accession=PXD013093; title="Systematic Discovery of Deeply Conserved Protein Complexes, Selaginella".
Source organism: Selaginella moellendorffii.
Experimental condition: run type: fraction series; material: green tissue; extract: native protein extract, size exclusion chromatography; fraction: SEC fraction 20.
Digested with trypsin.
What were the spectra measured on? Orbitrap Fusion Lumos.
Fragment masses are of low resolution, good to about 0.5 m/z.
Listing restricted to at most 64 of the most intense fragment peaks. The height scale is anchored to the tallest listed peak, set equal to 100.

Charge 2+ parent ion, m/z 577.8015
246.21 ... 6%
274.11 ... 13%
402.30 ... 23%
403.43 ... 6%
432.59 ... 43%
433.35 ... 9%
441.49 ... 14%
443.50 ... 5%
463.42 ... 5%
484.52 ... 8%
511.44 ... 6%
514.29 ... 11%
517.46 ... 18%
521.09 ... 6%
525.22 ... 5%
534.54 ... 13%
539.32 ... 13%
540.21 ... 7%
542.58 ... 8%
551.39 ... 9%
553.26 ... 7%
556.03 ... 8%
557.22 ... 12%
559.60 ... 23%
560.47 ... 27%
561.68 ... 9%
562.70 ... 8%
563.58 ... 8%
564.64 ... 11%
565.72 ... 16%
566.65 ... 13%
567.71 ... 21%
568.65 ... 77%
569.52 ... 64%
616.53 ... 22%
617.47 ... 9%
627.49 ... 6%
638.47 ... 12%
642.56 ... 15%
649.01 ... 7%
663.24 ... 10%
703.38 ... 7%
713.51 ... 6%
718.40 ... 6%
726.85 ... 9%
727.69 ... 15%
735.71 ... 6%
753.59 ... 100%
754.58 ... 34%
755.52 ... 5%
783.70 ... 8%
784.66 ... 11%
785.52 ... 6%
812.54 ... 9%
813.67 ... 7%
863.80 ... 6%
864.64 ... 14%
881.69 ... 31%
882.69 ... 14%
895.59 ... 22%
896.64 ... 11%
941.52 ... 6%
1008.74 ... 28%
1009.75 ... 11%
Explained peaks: 517.46 y5 | 616.53 y6 +V | 753.59 y7 +H | 881.69 y8 +Q | 441.49 y8²⁺ | 534.54 y9²⁺ +W | 402.30 b3 +SWQ | 539.32 b4 +H | 638.47 b5 +V | 895.59 b8 +DAA | 1008.74 b9 +I | 864.64 y8-NH3 | 432.59 y8-H2O²⁺ | 246.21 a2 | 511.44 a4 | 568.65 prec-H2O²⁺ | 403.43 b3 iso1 | 617.47 y6 iso1 | 754.58 y7 iso1 | 882.69 y8 iso1 | 896.64 b8 iso1 | 1009.75 b9 iso1
Candidate: SWQHVDAAIK
Est. probability: 0.99
Could also be: -
Formula: C52H79N15O15 | Calculated monoisotopic mass: 1153.5880 Da | Mass error: +0.4 ppm | Share of listed intensity explained: 53% | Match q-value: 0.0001 | Residues the ladder does not order: D6-A8